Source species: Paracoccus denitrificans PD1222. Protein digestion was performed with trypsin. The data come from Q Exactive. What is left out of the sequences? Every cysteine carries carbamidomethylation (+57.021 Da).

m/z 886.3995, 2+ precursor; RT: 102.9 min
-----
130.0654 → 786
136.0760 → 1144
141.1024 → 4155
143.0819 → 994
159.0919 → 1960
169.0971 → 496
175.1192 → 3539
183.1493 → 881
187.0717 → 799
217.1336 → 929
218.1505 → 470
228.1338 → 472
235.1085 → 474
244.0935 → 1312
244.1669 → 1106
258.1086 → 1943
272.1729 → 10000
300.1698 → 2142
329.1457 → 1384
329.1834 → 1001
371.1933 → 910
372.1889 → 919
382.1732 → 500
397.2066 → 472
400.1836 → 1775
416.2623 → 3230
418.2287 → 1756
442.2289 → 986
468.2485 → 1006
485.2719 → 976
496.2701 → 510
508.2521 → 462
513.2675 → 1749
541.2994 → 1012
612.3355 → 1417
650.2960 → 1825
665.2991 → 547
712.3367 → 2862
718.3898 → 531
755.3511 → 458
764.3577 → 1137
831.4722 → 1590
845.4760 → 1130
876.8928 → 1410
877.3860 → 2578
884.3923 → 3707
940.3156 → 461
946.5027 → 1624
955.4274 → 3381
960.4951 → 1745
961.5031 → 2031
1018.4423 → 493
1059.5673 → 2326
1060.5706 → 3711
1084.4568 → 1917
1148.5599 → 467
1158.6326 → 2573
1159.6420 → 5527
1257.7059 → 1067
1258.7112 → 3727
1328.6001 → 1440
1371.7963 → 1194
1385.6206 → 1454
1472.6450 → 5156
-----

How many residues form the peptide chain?
Number of residues: 16.

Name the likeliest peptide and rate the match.
- IWSGPFEAGDGFAFDR (very likely, 90%)

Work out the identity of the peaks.
159.0919 -> imm. W, 175.1192 -> y1, 244.0935 -> internal-AGD, 258.1086 -> internal-EAG, 272.1729 -> a2, 300.1698 -> b2, 508.2521 -> y4, 712.3367 -> y6, 884.3923 -> y8, 955.4274 -> y9, 1084.4568 -> y10, 1328.6001 -> y12, 1385.6206 -> y13, 1472.6450 -> y14

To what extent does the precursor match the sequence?
Using the theoretical m/z of 886.4074, one obtains an error of -8.9 ppm.

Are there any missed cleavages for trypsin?
No site was missed.

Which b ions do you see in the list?
b2.

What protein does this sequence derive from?
tRNA pseudouridine synthase B (truB, A1B5U1), residues 201 to 216.